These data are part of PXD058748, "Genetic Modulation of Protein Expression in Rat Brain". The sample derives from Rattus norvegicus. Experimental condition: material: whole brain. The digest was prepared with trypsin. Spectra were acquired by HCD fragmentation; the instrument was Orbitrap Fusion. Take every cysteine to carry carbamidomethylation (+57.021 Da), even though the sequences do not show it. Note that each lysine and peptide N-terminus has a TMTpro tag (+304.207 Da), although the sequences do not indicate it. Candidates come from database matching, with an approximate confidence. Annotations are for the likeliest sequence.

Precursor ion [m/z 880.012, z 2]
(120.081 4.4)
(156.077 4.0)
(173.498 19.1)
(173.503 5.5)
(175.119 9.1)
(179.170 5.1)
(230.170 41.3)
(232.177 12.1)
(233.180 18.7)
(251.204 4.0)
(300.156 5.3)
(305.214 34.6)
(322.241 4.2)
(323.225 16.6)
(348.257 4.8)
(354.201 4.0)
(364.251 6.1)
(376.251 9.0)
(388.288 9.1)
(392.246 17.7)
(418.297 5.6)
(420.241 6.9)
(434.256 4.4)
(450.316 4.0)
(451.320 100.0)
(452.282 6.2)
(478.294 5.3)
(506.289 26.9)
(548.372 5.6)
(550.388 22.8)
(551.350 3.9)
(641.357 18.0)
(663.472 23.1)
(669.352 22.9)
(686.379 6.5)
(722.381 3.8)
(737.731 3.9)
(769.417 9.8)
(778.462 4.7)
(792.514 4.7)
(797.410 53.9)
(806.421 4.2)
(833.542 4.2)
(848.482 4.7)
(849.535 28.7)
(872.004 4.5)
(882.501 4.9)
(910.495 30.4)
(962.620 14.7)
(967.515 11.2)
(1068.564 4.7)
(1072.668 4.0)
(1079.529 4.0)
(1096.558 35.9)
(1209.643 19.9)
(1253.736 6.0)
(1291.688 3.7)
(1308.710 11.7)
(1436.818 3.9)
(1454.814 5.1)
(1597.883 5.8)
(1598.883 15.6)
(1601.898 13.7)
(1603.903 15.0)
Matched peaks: LGE internal at 300.156, tag ion at 305.214, a1 at 364.251, b1 at 392.246, y1 at 451.320, a2 at 478.294, b2 at 506.289, y2 at 550.388, a3 at 641.357, y3 at 663.472, b3 at 669.352, a4 at 769.417, y4 at 792.514, b4 at 797.410, y5 at 849.535, a5 at 882.501, b5 at 910.495, y6 at 962.620, b6 at 967.515, a7 at 1068.564, y7-H2O at 1072.668, b7-NH3 at 1079.529, b7 at 1096.558, b8 at 1209.643, y8 at 1253.736, b9-NH3 at 1291.688, b9 at 1308.710
Matches:
#1 SNYQLGELVK [firm]
Formula: C67[13C]14H133N15[15N]4O23; Monoisotopic mass: 1758.0173 Da; Share of listed intensity explained: 64%; Bonds covered: 9 of 9; Protein: Exportin 7 (Xpo7, F1LQM9); Protein positions: 340-349; Neutral mass: 1758.009 Da